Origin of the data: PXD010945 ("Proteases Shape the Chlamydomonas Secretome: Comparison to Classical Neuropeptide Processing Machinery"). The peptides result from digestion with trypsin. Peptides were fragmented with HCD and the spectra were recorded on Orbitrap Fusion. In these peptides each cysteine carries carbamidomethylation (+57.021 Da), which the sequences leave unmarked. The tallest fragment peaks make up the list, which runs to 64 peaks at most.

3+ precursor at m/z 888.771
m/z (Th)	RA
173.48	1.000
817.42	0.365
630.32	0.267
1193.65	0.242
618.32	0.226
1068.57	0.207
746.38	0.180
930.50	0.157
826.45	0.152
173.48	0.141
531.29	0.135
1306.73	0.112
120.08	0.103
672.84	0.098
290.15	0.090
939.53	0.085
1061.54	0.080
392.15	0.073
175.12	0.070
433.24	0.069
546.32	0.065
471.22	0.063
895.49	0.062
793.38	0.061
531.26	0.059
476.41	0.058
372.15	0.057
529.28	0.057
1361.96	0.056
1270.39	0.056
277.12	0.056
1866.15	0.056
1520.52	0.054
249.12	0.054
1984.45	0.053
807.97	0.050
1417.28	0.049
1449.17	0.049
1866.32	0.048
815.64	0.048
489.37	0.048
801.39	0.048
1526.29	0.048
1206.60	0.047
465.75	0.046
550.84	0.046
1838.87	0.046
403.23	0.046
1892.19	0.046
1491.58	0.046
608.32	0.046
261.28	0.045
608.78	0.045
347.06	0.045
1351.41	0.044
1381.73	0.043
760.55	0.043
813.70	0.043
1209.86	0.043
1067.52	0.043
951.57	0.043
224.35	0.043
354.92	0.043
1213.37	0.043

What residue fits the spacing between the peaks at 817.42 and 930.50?
Here the gap is 113.08, a match for leucine or isoleucine (L/I) with its residue mass of 113.08.

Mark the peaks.
y1 +R at 175.12; y2 +D at 290.15; y3 +I at 403.23; y5 +GA at 531.29; y6 +S at 618.32; y7 +Q at 746.38; y8 +A at 817.42; y9 +L at 930.50; y9^2 at 465.75; y10 +M at 1061.54; y17 at 1838.87; b5 at 531.26; b6 +V at 630.32; b8 +PV at 826.45; b9 +L at 939.53; b10 +E at 1068.57; int FED at 392.15; int PFGQV at 529.28; immonium F at 120.08

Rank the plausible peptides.
TPFGQVPVLEFEDGSMLAQSGAIDR, 99%
Further peaks fit a co-eluting peptide: NEAGVLGQITTFLGTQK, charge 2, m/z 888.98; its peaks: b4 at 372.15; y4 at 433.24; b5 at 471.22; y5 at 546.32; y8 at 895.49; y11 at 1193.65; y12 at 1306.73